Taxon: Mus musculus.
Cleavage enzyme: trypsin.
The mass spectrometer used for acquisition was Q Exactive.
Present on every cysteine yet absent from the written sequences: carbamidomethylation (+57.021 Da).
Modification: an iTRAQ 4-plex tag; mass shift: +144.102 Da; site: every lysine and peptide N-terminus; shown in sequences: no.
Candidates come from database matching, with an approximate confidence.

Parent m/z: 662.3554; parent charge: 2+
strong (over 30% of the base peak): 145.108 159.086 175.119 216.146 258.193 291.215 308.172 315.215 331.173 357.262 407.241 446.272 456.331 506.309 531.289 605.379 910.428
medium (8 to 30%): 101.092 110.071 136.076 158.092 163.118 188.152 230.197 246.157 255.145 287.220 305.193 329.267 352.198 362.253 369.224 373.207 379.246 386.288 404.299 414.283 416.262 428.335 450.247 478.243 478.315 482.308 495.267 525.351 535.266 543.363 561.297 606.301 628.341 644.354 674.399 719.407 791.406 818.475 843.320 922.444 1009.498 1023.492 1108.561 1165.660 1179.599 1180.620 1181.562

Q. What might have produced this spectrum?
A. AVVGYEDGTIR
Confidence in the match: very strong, 99%

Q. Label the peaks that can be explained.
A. y1 at 175.119; y4 at 446.272; y5 at 561.297; y8 at 910.428; y9 at 1009.498; y10 at 1108.561; b1 at 216.146; b2 at 315.215; b3 at 414.283; y1-NH3 at 158.092; a1 at 188.152; a2 at 287.220; a3 at 386.288; imm(Y) at 136.076; whole tag at 145.108

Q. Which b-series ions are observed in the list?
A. b1, b2 and b3.

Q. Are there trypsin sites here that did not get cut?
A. The peptide contains none.

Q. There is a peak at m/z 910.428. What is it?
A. That's y8 at m/z 910.428, in other words the last 8 residues (GYEDGTIR), charge 1+.